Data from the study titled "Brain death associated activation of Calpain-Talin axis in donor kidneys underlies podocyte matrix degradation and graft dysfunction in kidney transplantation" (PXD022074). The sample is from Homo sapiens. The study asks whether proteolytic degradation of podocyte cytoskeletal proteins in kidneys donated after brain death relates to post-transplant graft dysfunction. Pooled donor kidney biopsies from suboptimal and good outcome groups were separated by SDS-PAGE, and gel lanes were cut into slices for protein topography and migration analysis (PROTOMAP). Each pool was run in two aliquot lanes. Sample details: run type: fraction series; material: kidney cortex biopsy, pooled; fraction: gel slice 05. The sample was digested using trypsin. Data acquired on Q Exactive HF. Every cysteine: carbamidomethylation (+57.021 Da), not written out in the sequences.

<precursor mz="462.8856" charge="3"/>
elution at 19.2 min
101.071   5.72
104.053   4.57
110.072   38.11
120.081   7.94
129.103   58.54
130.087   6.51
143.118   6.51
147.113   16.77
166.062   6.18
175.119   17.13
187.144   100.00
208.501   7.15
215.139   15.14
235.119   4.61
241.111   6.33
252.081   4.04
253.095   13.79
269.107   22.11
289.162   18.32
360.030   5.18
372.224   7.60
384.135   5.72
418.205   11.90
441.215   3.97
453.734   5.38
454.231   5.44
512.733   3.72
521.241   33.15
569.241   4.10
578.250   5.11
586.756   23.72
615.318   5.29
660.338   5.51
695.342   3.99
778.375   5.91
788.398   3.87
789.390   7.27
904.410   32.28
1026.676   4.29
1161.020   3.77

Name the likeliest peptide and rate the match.
#1 TIMHDENKENR [almost certain]

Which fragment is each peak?
* 175.119 = y1 +R
* 289.162 = y2 +N
* 418.205 = y3 +E
* 660.338 = y5 +NK
* 789.390 = y6 +E
* 904.410 = y7 +D
* 521.241 = y8++ +H
* 586.756 = y9++ +M
* 215.139 = b2 +TI
* 578.250 = y9-NH3++
* 187.144 = a2
* 241.111 = int(MH-CO)
* 253.095 = int(HD)
* 269.107 = int(MH)
* 384.135 = int(MHD)
* 104.053 = Imm-M
* 110.072 = Imm-H

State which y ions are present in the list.
y1, y2, y3, y5, y6, y7, y8 and y9.

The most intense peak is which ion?
m/z 187.144 is assigned as a2, that is, the first 2 residues (TI), charge 1+, minus CO.

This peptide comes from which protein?
Dedicator of cytokinesis protein 1 (DOCK1, Q14185), residues 1186 to 1196.